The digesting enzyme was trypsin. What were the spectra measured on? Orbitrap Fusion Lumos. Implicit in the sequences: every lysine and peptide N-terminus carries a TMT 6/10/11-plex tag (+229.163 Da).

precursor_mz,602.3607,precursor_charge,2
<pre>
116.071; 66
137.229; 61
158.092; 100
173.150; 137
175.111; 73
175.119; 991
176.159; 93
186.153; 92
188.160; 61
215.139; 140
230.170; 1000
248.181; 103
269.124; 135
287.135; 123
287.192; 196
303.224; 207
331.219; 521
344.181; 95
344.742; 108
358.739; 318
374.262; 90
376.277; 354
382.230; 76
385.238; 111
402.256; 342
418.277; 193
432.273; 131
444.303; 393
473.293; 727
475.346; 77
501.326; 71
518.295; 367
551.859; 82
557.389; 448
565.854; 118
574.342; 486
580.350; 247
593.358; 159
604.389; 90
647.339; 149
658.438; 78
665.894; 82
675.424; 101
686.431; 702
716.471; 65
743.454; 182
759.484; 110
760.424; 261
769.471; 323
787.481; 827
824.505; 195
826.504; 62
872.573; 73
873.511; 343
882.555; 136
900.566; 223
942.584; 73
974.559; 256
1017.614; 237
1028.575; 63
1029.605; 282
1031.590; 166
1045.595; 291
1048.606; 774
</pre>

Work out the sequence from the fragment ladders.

The neutral mass is 1202.707 Da for the 2+ precursor at m/z 602.3607.

Beginning at water plus a proton (19.018), read the y ions from the C-terminus:
y1 175.119: +156.101 = R
y? 518.295: +343.176 = a stretch of undetermined residues
y? 647.339: +129.044 = E
y? 760.424: +113.085 = L/I
y? 873.511: +113.087 = L/I
Last y ion to MH+: 330.20 = T with the terminal +229.16

b series read N-terminus first; origin at a proton (1.007):
b1 331.219: +330.212 = T with the terminal +229.16
b2 444.303: +113.084 = L/I
b3 557.389: +113.086 = L/I
b4 686.431: +129.042 = E
b5 787.481: +101.050 = T
b6 900.566: +113.085 = L/I
b7 1029.605: +129.039 = E
MH+ - H2O - last b ion: 156.10 = R

Sequence matched: TILETIER (theoretical mass 1202.707 Da). The masses do not tell L from I, so that choice is not read from the ladders.

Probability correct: 0.99
Fragment ions:
158.092 y1-17
175.119 y1
215.139 int(TI)
230.170 intact tag
287.135 y2-17
303.224 a1
331.219 b1
344.181 int(LET)
444.303 b2
518.295 y4
557.389 b3
593.358 prec-18^2
647.339 y5
658.438 a4
686.431 b4
759.484 a5
760.424 y6
769.471 b5-18
787.481 b5
872.573 a6
873.511 y7
882.555 b6-18
900.566 b6
1029.605 b7